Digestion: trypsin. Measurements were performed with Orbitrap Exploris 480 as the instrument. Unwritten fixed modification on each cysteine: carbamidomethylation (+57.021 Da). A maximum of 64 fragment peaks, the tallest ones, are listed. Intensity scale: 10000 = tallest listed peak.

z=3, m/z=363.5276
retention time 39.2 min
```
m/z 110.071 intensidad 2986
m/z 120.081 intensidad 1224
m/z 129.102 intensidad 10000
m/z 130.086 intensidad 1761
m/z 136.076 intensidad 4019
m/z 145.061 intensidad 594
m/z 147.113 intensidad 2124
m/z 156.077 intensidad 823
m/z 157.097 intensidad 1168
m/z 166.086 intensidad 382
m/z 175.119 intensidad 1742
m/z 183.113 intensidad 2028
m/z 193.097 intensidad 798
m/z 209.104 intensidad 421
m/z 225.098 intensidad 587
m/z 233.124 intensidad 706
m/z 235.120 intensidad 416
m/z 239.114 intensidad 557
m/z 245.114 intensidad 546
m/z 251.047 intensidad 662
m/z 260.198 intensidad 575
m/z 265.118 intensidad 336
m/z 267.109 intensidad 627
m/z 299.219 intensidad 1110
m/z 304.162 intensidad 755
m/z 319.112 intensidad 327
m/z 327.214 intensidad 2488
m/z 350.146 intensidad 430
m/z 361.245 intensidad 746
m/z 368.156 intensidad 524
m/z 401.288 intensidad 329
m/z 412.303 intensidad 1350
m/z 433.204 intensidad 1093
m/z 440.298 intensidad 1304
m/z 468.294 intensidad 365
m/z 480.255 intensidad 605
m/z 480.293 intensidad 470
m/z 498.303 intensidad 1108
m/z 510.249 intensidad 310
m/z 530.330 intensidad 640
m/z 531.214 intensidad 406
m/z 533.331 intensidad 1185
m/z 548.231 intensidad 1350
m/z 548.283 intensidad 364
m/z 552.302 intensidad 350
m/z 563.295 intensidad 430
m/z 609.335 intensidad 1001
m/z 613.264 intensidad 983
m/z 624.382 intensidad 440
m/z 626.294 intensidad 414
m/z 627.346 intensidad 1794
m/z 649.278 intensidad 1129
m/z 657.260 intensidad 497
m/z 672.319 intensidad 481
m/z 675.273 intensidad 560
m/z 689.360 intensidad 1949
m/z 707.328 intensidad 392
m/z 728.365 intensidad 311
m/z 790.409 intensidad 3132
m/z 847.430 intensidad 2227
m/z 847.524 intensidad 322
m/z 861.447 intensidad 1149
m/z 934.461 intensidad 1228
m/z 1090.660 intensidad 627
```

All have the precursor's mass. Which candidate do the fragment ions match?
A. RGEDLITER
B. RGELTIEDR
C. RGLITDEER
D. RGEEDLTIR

C
Tally of matched b and y ions: 2 for A, 1 for B, 7 for C and 1 for D.

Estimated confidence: 0.99
Ions assigned: 175.119 = y1, 304.162 = y2, 433.204 = y3, 548.231 = y4, 649.278 = y5, 327.214 = b3, 440.298 = b4, 299.219 = a3, 412.303 = a4